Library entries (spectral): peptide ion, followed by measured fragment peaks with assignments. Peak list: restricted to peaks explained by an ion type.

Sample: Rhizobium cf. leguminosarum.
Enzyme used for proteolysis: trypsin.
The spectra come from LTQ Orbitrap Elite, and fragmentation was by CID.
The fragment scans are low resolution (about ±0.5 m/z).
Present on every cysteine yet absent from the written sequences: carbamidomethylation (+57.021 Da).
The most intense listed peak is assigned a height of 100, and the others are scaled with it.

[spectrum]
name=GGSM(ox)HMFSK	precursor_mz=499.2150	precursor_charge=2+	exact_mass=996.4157
330.99 [5] b4-H2O
381.04 [26] y3
382.04 [4] y3+i
442.09 [28] y7²⁺
458.10 [29] a5
486.03 [10] b5
490.11 [100] parent-H2O²⁺
512.17 [20] y4
513.13 [9] y4+i
617.12 [15] b6
632.20 [6] y5-NH3
649.22 [27] y5
650.19 [11] y5+i
764.20 [29] b7
765.12 [9] b7+i
796.27 [6] y6
851.22 [22] b8
852.29 [9] b8+i
P(correct): 99%

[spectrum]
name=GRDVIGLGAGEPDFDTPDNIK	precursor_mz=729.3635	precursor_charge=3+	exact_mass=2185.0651
504.17 [9] b11-H2O²⁺
513.21 [29] b11²⁺ or a5
541.19 [8] b5
581.18 [100] y10²⁺
586.21 [16] y5
692.77 [8] b14²⁺
709.68 [6] y13²⁺
711.36 [21] b7
712.35 [12] b7+i
768.28 [7] b8
800.90 [16] b16²⁺
802.28 [8] y7
823.32 [7] y16²⁺
839.44 [8] b9
896.37 [6] b10
1020.94 [8] b20²⁺
1025.40 [62] b11
1026.39 [25] b11+i
1161.45 [46] y10
1162.45 [28] y10+i
P(correct): 99%

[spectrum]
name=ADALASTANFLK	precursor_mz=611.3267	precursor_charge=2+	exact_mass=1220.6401
239.94 [5] b3-H2O
257.96 [18] b3
260.09 [6] y2
343.04 [12] a4
353.02 [8] b4-H2O
371.09 [22] b4
407.16 [7] y3
414.16 [10] a5
424.23 [5] b5-H2O
442.04 [33] b5
443.09 [6] b5+i
509.18 [5] y10-H2O²⁺
518.23 [14] y10²⁺
521.20 [14] y4
529.15 [10] b6
592.26 [28] y5
602.26 [89] parent-H2O²⁺
630.20 [11] b7
683.18 [6] b8-H2O
693.32 [28] y6
701.26 [8] b8
780.35 [100] y7
781.29 [21] y7+i
815.36 [11] b9
833.33 [8] y8-H2O
851.44 [80] y8
852.43 [24] y8+i
944.38 [6] b10-H2O
964.53 [38] y9
965.53 [19] y9+i
1057.55 [5] b11-H2O
1058.46 [5] b11-NH3
1075.54 [27] b11
1076.48 [8] b11+i
P(correct): 99%